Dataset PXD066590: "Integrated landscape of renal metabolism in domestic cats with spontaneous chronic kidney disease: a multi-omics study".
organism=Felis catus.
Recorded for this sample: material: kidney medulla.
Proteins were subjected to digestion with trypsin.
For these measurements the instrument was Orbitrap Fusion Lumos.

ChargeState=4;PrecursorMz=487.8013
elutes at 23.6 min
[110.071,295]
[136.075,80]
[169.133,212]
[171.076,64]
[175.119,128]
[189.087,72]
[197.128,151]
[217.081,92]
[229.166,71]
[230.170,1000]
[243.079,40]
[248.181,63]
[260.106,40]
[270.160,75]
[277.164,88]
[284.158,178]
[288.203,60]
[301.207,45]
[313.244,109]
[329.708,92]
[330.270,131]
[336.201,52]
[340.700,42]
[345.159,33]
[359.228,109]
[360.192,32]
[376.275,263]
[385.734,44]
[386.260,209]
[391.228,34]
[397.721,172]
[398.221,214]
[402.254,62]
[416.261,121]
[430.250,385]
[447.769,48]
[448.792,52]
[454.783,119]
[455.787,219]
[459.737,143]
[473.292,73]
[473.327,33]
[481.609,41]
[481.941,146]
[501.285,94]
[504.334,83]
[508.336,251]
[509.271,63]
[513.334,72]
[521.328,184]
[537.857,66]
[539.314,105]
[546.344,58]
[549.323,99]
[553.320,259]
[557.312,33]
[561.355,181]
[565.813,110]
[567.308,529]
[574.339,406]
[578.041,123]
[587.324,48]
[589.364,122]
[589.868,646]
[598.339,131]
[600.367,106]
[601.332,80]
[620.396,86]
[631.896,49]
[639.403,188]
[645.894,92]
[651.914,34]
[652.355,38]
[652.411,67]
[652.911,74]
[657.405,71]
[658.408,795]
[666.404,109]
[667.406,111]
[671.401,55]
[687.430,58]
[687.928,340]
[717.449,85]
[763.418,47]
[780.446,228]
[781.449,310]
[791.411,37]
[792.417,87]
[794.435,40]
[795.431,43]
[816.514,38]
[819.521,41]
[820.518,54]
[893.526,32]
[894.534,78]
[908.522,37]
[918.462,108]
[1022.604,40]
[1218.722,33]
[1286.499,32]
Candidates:
- TDK[TMT6plex]PVYK[TMT6plex]PGQK[TMT6plex] [99%]
PTMs: a TMT 6/10/11-plex tag on K3, a TMT 6/10/11-plex tag on K7 and a TMT 6/10/11-plex tag on K11 | Precursor mass error: -0.0 ppm | Explained intensity: 39% | Backbone bonds with an ion: 9 of 10 | Source protein: Pregnancy zone protein-like (PZP, A0ABI7YCX2) | Protein's organism: Felis catus | Residues the ladder does not order: T1-D2
Peak identities: 136.075: imm. Y, 189.087: a2, 217.081: b2, 230.170: intact tag, 329.708: y4^2, 336.201: b4^2, 360.192: int PVY, 376.275: y1, 385.734: b5^2, 504.334: y2, 508.336: y5^2, 546.344: a3, 557.312: b3-NH3, 561.355: y3, 574.339: b3, 578.041: y9^3, 589.868: y6^2, 620.396: int VYK[TMT6plex], 639.403: y7^2, 645.894: b7^2, 658.408: y4, 687.928: y8^2, 717.449: int K[TMT6plex]PVY